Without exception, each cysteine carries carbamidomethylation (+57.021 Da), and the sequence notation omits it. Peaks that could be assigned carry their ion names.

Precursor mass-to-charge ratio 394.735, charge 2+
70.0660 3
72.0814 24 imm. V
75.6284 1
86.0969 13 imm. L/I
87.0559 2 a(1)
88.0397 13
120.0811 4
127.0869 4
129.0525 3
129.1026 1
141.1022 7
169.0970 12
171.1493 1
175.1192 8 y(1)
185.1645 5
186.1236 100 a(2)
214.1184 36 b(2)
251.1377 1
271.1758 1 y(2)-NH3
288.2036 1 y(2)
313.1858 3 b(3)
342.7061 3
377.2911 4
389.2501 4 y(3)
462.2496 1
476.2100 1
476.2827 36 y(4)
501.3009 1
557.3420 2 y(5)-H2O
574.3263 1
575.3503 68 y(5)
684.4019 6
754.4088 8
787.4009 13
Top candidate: NVVSTIR - 99%
Elemental formula: C33H61N11O11; Calculated mass: 787.4552 Da; Matched intensity: 76%; Cleavages seen: 5 of 6

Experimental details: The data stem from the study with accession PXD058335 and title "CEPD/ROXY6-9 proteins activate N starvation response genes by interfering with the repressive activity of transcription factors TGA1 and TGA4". Species: Arabidopsis thaliana. Peptides were produced with trypsin as the protease. Source instrument: Q Exactive HF. These are deconvoluted peaks, so an ion of higher charge, the precursor included, can appear at its 1+ m/z.